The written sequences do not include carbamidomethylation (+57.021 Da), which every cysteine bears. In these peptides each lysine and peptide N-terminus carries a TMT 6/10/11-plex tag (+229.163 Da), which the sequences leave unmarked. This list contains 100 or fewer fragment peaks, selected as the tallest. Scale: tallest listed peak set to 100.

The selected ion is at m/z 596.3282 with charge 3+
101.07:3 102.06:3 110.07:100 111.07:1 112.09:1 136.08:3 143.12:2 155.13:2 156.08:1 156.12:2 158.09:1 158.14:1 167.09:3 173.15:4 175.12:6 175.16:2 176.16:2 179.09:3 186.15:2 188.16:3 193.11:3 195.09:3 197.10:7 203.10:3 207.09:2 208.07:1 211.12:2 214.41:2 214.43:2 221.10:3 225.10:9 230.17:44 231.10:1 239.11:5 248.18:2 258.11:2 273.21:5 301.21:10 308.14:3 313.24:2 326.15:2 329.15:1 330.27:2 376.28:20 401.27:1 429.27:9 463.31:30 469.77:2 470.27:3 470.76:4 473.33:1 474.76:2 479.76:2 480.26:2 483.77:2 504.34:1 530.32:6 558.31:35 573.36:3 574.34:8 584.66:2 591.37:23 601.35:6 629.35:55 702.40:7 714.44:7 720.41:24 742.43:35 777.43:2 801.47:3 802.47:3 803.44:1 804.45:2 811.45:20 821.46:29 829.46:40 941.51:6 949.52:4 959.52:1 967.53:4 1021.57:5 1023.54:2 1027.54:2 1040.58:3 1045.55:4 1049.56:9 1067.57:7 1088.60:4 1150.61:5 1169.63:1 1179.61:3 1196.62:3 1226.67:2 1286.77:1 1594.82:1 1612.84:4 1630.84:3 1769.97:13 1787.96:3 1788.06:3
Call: AQEALSHTEQSK [99%]
Modified residues: only the fixed ones
Precursor error: +0.1 ppm
Bond coverage: 11 of 11
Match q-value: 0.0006
Protein match: Huntingtin-interacting protein 1-related protein (HIP1R, O75146)
Residues: 531-542
Neutral mass: 1785.963 Da
Order taken from the database: none
Peak labels:
- 101.07: imm(Q)
- 102.06: imm(E)
- 110.07: imm(H)
- 197.10: internal SH-CO
- 203.10: internal TE-CO
- 207.09: internal SH-H2O
- 211.12: internal HT-CO
- 221.10: internal HT-H2O
- 225.10: internal SH
- 230.17: whole tag
- 231.10: internal TE
- 239.11: internal HT
- 258.11: internal QE
- 273.21: a1
- 301.21: b1
- 308.14: internal SHT-H2O
- 326.15: internal SHT
- 329.15: internal QEA
- 376.28: y1
- 401.27: a2
- 429.27: b2
- 463.31: y2
- 470.76: y6-H2O 2+
- 474.76: b7-H2O 2+
- 479.76: y6 2+
- 483.77: b7 2+
- 530.32: a3
- 558.31: b3
- 573.36: y3-H2O
- 574.34: y3-NH3
- 591.37: y3
- 601.35: a4
- 629.35: b4
- 702.40: y4-H2O
- 714.44: a5
- 720.41: y4
- 742.43: b5
- 801.47: a6
- 803.44: y5-H2O
- 811.45: b6-H2O
- 821.46: y5
- 829.46: b6
- 1027.54: y7-H2O
- 1045.55: y7
- 1049.56: b8-H2O
- 1067.57: b8
- 1196.62: b9

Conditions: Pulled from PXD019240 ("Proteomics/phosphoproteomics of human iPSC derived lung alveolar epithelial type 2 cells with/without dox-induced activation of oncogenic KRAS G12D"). This sample is of Homo sapiens origin. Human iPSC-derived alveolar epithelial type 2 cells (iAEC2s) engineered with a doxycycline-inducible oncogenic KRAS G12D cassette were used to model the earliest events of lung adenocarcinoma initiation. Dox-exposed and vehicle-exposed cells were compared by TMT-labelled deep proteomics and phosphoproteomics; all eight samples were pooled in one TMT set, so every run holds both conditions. Sample conditions: strain: iPSC line with NKX2-1 GFP and SFTPC tdTomato reporters; material: iPSC-derived alveolar epithelial type 2 cells; genotype: doxycycline-inducible KRAS G12D in AAVS1; extract: whole proteome; tmt mix: doxycycline vs vehicle. Digestion was done with trypsin. Note that the instrument was Q Exactive HF-X. Fragment m/z values are singly charged equivalents where a charge could be assigned, and as recorded otherwise.